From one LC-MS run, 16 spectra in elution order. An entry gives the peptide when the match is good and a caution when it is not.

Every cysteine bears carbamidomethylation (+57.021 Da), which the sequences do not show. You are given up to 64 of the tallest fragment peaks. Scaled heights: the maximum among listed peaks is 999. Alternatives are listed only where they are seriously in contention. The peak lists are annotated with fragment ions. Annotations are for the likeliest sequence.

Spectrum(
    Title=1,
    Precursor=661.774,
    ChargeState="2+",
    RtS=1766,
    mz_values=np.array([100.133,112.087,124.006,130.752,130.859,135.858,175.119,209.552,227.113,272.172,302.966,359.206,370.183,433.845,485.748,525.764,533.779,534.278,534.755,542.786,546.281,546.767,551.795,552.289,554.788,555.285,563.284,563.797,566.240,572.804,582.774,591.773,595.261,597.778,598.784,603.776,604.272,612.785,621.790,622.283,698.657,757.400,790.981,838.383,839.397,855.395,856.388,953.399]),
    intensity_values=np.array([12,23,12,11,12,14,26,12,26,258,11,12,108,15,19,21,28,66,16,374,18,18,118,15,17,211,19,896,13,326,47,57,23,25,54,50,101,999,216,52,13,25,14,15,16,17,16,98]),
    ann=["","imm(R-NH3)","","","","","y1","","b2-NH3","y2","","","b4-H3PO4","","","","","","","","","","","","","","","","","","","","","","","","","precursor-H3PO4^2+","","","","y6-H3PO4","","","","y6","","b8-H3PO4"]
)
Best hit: SRGS[Phospho]PRYS[Phospho]PR (0.70); else S[Phospho]RGSPRYS[Phospho]PR (0.10); else SRGS[Phospho]PRY[Phospho]SPR (0.05)
Same sequence; the site is what is uncertain.

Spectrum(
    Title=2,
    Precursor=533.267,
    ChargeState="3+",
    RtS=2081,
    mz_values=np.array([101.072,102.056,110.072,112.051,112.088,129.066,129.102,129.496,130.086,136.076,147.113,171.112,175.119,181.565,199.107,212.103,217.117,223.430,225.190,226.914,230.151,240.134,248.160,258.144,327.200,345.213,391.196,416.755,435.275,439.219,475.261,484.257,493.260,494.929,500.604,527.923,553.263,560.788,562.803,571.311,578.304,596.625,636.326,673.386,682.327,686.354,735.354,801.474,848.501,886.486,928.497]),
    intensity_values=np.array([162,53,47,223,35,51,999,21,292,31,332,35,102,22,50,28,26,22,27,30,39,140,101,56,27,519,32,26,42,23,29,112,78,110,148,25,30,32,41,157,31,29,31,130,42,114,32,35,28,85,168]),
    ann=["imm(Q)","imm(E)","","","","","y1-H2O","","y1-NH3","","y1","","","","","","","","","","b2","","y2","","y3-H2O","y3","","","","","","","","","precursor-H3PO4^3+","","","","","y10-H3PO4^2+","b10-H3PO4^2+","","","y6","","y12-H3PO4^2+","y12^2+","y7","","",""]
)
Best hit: KTET[Phospho]QEKNTLPTK (0.85); else KT[Phospho]ETQEKNTLPTK (0.10)
Same sequence; the site is what is uncertain.

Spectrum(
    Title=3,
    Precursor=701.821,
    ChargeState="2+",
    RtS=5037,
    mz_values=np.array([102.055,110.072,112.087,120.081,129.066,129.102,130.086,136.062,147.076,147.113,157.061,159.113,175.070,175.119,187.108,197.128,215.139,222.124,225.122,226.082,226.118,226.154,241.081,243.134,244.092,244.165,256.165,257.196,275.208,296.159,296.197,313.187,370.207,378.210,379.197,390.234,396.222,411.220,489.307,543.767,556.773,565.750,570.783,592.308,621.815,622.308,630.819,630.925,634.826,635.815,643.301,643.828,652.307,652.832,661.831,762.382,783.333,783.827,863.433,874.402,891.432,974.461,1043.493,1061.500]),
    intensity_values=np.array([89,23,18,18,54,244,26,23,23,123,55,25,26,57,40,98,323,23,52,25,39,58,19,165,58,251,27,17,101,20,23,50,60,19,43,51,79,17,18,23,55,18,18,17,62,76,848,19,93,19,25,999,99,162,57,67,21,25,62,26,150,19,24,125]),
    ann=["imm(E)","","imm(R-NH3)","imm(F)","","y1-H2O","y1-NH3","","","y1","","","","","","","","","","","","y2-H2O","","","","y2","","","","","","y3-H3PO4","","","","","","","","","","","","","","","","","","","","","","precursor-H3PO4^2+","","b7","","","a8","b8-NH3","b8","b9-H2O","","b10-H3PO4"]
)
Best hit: RGLNSSFETS[Phospho]PK (0.80); else RGLNSSFET[Phospho]SPK (0.10)
Same sequence; the site is what is uncertain.

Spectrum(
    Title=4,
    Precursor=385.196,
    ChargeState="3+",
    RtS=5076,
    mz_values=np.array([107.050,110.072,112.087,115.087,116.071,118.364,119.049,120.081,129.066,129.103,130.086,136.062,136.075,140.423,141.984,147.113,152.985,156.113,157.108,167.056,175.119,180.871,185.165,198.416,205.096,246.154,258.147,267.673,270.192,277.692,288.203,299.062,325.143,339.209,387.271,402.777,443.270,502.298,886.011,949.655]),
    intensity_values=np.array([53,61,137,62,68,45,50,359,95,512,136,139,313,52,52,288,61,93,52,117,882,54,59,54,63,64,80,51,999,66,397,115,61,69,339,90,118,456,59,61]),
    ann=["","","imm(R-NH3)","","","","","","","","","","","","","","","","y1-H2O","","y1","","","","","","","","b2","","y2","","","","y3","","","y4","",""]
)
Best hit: RLS[Phospho]SQDVLR (0.65); else RLSS[Phospho]QDVLR (0.30)
Same sequence; the site is what is uncertain.

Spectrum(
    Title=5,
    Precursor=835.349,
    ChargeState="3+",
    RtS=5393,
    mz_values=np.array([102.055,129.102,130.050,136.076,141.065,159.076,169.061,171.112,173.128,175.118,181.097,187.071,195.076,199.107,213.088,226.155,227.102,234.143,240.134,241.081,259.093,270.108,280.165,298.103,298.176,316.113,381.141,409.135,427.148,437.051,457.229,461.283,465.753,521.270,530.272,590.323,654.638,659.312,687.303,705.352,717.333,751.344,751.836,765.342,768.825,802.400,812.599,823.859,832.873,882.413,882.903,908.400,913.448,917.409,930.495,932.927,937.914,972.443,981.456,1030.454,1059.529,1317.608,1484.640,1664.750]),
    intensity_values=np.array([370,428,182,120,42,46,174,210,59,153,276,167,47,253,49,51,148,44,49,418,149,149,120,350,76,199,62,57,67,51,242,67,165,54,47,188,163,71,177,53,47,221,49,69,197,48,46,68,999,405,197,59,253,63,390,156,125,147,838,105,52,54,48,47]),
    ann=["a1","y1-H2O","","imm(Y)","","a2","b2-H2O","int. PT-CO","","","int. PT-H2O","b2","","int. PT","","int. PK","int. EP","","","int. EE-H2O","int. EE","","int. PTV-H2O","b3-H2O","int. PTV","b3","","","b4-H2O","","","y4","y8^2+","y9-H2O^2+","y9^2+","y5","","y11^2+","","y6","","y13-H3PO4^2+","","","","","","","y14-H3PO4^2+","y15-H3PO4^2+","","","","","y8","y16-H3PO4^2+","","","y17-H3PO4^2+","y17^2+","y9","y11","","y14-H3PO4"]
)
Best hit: EGEEPTVYS[Phospho]DEEEPKDESARK (0.99)

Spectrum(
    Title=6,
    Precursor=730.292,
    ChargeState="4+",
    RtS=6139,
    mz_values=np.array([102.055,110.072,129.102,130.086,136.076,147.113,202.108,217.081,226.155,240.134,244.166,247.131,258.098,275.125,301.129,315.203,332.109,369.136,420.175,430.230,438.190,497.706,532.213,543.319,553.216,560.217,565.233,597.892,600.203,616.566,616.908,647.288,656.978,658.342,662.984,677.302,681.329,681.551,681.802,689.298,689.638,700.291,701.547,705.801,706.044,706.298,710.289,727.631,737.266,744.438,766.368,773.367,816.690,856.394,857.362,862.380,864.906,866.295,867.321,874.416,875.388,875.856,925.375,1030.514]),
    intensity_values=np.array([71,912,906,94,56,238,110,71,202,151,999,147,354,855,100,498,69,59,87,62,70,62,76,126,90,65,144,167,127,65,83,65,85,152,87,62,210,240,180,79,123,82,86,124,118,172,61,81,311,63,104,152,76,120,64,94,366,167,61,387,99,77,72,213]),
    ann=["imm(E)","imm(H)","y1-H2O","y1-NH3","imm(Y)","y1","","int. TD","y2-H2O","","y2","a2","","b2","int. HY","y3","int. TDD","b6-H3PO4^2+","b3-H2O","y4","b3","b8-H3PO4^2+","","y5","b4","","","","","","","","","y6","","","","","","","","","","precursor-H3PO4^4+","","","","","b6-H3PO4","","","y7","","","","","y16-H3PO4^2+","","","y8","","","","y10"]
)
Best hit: HHYDS[Phospho]DEKS[Phospho]ETRENGVTDDLDAPK (0.60); else HHYDS[Phospho]DEKSET[Phospho]RENGVTDDLDAPK (0.35)
Same sequence; the site is what is uncertain.

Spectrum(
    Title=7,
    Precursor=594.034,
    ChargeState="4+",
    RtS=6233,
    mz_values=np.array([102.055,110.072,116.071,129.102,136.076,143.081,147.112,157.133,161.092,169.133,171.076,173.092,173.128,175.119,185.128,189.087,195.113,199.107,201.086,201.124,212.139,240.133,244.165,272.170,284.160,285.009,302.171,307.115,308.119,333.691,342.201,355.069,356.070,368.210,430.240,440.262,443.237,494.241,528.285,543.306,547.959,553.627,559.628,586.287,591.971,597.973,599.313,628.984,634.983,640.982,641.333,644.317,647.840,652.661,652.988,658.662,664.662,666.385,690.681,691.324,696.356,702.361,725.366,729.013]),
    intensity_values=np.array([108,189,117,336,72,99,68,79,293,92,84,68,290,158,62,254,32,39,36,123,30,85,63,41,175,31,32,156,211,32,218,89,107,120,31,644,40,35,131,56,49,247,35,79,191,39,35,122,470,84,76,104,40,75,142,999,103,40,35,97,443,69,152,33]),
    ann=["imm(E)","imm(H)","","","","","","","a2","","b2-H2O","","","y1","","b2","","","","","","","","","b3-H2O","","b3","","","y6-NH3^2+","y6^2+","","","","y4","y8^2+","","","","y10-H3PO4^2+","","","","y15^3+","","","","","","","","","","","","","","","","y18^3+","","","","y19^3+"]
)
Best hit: TSLAEDSCLGRHS[Phospho]PVPRPASR (0.70); else TSLAEDS[Phospho]CLGRHSPVPRPASR (0.15)
Same sequence; the site is what is uncertain.

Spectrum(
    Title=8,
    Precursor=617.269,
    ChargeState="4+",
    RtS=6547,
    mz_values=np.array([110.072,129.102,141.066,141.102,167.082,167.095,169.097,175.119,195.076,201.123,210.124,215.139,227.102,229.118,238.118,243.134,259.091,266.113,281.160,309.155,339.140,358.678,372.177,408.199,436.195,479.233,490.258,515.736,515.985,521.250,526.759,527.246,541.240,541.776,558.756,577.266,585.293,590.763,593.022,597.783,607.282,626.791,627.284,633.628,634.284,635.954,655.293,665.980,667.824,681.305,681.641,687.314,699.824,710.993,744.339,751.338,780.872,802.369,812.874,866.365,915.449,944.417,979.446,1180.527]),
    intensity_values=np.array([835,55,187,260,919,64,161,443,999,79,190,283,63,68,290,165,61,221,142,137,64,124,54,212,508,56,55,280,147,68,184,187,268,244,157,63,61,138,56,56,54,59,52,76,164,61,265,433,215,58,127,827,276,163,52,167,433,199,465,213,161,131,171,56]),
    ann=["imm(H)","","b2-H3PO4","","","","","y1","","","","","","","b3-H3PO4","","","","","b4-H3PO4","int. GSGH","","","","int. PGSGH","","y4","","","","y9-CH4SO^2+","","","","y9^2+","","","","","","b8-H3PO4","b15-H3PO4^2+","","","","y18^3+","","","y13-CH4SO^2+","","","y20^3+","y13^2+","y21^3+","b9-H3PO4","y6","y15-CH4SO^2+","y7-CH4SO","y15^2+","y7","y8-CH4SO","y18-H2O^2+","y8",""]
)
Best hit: AS[Phospho]PAPGSGHPEGPGAHLDM[Oxidation]NSLDR (0.90); else ASPAPGS[Phospho]GHPEGPGAHLDM[Oxidation]NSLDR (0.10)
Same sequence; the site is what is uncertain.

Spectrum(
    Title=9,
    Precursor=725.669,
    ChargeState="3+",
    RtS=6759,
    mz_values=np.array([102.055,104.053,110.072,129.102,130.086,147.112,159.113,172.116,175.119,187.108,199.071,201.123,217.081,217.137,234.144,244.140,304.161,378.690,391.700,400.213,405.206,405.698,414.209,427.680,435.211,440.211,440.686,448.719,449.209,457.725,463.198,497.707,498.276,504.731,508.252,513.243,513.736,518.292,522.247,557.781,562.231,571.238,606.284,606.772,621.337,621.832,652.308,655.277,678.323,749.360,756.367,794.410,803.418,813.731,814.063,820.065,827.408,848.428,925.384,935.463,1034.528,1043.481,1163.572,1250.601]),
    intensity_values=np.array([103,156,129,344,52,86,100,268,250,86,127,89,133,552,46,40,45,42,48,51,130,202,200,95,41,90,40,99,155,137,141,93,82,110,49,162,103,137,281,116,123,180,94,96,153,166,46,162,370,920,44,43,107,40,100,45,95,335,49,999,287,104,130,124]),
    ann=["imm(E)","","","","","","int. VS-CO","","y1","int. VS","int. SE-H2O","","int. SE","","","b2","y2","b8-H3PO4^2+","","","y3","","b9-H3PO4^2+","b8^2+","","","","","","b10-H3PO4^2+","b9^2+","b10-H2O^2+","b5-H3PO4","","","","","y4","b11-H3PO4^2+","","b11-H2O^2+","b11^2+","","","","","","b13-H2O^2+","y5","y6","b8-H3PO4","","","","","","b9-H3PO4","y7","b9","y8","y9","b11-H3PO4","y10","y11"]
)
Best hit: SRKGS[Phospho]SGNASEVSVACLTER (0.55); else SRKGSS[Phospho]GNASEVSVACLTER (0.40)
Same sequence; the site is what is uncertain.

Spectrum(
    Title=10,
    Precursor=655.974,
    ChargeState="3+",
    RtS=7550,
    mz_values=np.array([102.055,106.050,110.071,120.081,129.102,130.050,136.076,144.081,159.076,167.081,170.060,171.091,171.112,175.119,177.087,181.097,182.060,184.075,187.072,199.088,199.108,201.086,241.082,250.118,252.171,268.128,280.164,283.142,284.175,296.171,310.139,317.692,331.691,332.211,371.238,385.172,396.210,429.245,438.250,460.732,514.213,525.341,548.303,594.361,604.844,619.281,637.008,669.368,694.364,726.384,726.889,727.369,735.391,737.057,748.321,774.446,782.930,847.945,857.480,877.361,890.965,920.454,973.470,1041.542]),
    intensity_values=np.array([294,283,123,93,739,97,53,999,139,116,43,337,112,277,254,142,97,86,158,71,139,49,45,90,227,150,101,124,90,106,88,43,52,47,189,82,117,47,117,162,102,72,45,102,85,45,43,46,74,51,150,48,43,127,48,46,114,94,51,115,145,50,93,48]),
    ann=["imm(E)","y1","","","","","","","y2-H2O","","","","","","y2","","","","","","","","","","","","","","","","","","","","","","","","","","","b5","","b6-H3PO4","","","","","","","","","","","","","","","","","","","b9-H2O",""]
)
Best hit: KPVTVS[Phospho]PTTPTSPTEGEAS (0.40); else KPVTVSPTT[Phospho]PTSPTEGEAS (0.15)
Same sequence; the site is what is uncertain.

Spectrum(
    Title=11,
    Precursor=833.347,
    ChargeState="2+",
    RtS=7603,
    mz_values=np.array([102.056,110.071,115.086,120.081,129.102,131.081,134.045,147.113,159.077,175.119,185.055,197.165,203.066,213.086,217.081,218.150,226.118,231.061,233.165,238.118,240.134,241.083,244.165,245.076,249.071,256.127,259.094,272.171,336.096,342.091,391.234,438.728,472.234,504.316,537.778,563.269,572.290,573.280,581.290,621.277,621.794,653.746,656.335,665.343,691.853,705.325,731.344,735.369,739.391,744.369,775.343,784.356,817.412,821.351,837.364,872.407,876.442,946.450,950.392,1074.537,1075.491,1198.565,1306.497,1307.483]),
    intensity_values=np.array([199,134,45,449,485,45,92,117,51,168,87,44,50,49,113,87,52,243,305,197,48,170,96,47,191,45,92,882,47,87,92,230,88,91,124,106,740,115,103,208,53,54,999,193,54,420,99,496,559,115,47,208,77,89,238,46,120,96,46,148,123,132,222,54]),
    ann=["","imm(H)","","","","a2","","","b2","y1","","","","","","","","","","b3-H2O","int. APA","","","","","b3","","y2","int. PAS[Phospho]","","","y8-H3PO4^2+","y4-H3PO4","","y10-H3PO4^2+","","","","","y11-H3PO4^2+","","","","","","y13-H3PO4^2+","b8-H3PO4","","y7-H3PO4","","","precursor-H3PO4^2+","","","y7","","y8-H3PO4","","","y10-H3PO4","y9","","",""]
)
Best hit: SAPAS[Phospho]PTHPGLMS[Phospho]PR (0.90); else S[Phospho]APASPTHPGLMS[Phospho]PR (0.05)
Same sequence; the site is what is uncertain.

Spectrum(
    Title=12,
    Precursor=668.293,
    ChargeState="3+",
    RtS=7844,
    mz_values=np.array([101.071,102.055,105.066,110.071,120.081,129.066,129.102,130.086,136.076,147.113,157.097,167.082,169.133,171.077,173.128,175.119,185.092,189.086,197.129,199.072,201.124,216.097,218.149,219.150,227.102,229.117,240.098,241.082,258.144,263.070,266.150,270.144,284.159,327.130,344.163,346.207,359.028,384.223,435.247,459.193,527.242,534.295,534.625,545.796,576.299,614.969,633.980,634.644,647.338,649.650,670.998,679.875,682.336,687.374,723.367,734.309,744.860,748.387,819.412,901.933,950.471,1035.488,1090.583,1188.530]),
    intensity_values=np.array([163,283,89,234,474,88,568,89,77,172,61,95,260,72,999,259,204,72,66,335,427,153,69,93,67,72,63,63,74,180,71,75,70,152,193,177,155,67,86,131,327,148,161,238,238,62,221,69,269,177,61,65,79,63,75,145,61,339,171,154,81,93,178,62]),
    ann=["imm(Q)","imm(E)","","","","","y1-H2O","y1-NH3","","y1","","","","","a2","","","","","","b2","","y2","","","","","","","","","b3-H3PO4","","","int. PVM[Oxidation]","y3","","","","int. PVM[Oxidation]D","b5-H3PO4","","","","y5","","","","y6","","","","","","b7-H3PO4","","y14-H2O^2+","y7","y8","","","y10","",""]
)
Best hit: SLS[Phospho]EQPVM[Oxidation]DTATATEQAK (0.90); else S[Phospho]LSEQPVM[Oxidation]DTATATEQAK (0.10)
Same sequence; the site is what is uncertain.

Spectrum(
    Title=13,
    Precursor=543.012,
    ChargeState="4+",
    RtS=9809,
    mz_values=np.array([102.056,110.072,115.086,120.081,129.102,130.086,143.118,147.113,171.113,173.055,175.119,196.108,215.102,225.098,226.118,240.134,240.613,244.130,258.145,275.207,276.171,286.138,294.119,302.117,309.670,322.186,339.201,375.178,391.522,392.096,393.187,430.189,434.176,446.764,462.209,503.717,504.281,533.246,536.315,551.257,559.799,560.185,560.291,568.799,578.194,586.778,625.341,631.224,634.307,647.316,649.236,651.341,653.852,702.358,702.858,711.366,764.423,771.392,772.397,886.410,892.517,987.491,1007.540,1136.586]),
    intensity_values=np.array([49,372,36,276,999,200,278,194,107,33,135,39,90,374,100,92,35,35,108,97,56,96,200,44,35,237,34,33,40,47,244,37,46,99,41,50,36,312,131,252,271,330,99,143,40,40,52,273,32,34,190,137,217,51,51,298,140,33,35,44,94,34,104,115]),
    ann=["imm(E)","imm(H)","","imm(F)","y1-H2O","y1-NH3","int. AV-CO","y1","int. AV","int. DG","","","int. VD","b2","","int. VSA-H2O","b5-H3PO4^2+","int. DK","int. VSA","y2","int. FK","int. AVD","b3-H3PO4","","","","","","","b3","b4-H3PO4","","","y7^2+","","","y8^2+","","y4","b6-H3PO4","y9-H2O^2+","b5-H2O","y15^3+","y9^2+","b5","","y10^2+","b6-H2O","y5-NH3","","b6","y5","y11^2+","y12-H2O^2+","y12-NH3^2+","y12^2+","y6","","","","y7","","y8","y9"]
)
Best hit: SHS[Phospho]VSAVDGLEDKLDNFKK (0.99)

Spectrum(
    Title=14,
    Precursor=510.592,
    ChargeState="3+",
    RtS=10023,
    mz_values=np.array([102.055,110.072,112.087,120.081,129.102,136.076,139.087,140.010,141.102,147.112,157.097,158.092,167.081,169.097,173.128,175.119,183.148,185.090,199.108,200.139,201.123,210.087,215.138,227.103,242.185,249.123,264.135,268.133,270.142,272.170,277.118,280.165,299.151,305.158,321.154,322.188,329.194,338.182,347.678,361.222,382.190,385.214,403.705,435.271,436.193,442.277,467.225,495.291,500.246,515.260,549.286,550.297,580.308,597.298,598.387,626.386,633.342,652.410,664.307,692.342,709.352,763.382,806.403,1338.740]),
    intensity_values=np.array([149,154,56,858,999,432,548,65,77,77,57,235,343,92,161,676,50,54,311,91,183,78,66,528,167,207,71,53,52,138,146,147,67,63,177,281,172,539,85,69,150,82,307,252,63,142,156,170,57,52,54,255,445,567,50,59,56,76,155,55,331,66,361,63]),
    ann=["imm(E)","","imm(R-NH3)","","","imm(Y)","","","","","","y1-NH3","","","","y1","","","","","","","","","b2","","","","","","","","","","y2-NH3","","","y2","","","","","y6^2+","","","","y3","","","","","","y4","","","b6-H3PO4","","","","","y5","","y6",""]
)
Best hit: KLS[Phospho]TTLPEIEYR (0.40); else KLSTT[Phospho]LPEIEYR (0.30); else KLST[Phospho]TLPEIEYR (0.25)
Same sequence; the site is what is uncertain.

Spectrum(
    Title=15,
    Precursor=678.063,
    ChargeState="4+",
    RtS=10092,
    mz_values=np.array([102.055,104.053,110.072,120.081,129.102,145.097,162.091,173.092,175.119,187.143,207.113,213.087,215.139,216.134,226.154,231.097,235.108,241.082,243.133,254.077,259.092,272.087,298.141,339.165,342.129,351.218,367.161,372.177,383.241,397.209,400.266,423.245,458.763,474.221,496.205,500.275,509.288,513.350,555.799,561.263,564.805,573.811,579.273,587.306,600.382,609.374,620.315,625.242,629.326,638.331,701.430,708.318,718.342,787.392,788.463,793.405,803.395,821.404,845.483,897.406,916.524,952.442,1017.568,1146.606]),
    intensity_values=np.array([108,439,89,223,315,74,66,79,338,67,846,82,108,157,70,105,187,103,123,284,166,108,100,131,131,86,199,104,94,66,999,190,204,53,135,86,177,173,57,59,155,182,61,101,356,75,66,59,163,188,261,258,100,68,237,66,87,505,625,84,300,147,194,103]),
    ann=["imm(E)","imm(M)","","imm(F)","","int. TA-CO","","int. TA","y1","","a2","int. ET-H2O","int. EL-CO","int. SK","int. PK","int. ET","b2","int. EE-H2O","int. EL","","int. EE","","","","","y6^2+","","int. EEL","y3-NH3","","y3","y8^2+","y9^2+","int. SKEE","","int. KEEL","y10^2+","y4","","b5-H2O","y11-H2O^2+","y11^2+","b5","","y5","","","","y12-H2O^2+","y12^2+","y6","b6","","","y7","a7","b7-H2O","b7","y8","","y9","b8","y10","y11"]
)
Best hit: SFSKEELMSS[Phospho]DLEETAGSTSIPKR (0.65); else SFSKEELMS[Phospho]SDLEETAGSTSIPKR (0.35)
Same sequence; the site is what is uncertain.

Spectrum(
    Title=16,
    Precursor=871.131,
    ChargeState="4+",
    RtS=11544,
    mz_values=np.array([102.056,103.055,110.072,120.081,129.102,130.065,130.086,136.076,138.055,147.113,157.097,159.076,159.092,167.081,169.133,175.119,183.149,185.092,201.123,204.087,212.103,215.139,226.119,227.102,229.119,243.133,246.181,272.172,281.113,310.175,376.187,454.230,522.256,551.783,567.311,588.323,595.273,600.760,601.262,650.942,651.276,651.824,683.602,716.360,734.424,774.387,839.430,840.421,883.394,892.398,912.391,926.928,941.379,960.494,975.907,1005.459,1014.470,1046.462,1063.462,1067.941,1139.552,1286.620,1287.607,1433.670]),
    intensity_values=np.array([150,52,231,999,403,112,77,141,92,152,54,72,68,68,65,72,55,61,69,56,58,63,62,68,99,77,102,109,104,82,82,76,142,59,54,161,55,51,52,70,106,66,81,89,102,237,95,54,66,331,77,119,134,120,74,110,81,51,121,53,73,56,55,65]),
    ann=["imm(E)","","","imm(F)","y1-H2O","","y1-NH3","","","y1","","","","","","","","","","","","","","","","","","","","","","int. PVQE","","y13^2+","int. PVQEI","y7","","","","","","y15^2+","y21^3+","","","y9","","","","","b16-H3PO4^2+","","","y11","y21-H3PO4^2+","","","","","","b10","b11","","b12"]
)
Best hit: KVPVQEIDDDFFPS[Phospho]S[Phospho]GEEAEAASVGEGGGGGRK (0.90)

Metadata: This sample is of Homo sapiens origin. The sample: health: multiple myeloma; strain: AMO-1; extract: phosphopeptide enrichment (Fe3+-IMAC). Enzyme used for proteolysis: trypsin. Peptides were fragmented with HCD and the spectra were recorded on Q Exactive Plus.